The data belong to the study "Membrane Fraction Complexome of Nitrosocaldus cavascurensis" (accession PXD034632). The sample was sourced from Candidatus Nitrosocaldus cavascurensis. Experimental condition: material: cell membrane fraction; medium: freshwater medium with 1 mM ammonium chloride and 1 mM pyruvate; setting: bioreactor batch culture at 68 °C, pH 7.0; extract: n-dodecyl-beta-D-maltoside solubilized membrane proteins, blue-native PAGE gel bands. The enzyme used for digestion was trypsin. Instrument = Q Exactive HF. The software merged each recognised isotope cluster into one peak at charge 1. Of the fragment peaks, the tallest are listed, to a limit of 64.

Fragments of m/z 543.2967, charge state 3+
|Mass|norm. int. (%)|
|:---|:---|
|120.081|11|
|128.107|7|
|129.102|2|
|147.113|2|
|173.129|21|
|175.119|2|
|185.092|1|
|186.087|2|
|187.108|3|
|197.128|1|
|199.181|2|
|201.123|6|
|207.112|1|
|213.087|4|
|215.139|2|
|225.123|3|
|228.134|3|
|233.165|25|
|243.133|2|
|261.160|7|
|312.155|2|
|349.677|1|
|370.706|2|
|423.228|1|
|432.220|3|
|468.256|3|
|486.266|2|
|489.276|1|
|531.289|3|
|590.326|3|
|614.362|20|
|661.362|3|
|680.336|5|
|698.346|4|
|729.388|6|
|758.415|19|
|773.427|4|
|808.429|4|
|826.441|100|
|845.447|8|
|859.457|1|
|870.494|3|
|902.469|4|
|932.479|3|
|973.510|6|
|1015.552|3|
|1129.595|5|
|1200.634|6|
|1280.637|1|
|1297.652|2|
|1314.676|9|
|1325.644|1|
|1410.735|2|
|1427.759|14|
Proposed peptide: SILNANLENKVQER - 0.99
Calculated monoisotopic mass: 1626.8689 Da
Precursor error: -0.4 ppm
Matched intensity: 24%
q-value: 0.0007
Organism: Candidatus Nitrosocaldus
Precursor neutral mass: 1626.868 Da
Specificity: one end was not made by the enzyme
Explained peaks:
y1	175.12
y3	432.22
y4	531.29
y6	773.43
y7	902.47
y8	1015.55
y9	1129.60
y10	1200.63
y11	1314.68
y12	1427.76
b2	201.12
y11-NH3	1297.65
y12-NH3	1410.74
b11-NH3 2+	590.33
a2	173.13